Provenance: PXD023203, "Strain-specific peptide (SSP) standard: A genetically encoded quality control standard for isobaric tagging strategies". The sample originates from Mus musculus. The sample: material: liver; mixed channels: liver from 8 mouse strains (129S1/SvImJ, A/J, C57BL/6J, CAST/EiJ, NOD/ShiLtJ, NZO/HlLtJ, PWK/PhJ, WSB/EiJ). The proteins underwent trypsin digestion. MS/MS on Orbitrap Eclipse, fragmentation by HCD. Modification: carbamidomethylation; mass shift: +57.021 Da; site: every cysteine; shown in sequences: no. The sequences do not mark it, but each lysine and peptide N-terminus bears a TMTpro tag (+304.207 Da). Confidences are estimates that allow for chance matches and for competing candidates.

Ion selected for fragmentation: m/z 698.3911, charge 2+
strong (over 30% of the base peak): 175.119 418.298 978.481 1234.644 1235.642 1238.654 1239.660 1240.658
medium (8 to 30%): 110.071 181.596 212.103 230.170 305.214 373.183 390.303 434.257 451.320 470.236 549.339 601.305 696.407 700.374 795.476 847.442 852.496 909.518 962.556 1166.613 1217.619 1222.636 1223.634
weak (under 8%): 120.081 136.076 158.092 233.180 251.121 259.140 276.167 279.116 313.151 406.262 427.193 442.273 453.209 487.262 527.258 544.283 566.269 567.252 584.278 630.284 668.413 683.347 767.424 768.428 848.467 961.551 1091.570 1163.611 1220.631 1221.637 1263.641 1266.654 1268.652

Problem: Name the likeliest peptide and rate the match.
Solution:
1) IMFVGGPNTR - secure

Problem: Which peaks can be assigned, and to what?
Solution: {"immonium F": 120.081, "y1-NH3": 158.092, "y1": 175.119, "int(GGP)": 212.103, "y2-NH3": 259.140, "y2": 276.167, "whole tag": 305.214, "int(PNT)": 313.151, "y3-NH3": 373.183, "a1": 390.303, "b1": 418.298, "y4-NH3": 470.236, "y4": 487.262, "y5-NH3": 527.258, "y5": 544.283, "b2": 549.339, "y6-NH3": 584.278, "y6": 601.305, "a3": 668.413, "y7-NH3": 683.347, "b3": 696.407, "y7": 700.374, "b4": 795.476, "y8": 847.442, "b5": 852.496, "b6": 909.518, "y9": 978.481}

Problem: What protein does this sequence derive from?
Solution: 3-hydroxyanthranilate 3,4-dioxygenase (Haao, Q78JT3), residues 34 to 43.